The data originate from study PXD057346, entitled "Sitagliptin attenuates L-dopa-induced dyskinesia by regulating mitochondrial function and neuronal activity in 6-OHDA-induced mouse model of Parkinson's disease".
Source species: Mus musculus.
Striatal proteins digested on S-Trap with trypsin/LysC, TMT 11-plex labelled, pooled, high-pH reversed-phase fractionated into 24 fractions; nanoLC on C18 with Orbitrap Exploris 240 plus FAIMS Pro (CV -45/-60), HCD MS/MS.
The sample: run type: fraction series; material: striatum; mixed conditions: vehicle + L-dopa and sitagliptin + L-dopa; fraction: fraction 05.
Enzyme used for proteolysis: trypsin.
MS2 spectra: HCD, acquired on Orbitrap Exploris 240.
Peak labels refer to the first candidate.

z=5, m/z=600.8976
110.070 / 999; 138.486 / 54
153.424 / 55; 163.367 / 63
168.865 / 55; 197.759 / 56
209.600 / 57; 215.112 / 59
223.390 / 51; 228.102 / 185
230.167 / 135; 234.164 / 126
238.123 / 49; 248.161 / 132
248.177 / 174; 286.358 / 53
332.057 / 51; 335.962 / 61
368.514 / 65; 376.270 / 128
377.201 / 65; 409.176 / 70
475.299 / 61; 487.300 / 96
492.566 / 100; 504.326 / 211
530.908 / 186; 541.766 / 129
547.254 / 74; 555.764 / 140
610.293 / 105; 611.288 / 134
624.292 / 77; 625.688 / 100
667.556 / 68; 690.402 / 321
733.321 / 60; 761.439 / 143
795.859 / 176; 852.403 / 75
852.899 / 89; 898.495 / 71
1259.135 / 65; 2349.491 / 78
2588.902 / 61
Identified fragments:
m/z 110.070: imm(H)
m/z 230.167: whole tag
m/z 248.161: b(2)^2
m/z 376.270: y(1)
m/z 377.201: b(4)^2
m/z 409.176: internal AAEH
m/z 487.300: y(2)-NH3
m/z 492.566: b(10)^3
m/z 504.326: y(2)
m/z 530.908: b(11)^3
m/z 547.254: b(7)-NH3^2
m/z 555.764: b(7)^2
m/z 611.288: b(13)^3
m/z 624.292: b(8)^2
m/z 690.402: y(3)
m/z 761.439: y(4)
m/z 795.859: b(11)^2
m/z 852.403: b(12)^2
m/z 852.899: b(12)^2 isotope
m/z 898.495: y(5)
Candidate sequences:
- HK(tmt)EENNEHLDDLQAAEHAWQK(tmt) [firm]
PTMs: a TMT 6/10/11-plex tag on K2 and a TMT 6/10/11-plex tag on K21; Elemental formula: C124[13C]8H200N36[15N]2O42; Organism: Mus musculus; Measured neutral mass: 2999.452 Da; Order taken from the database: H1-K2, N5-E7, L9-D10, A14-E16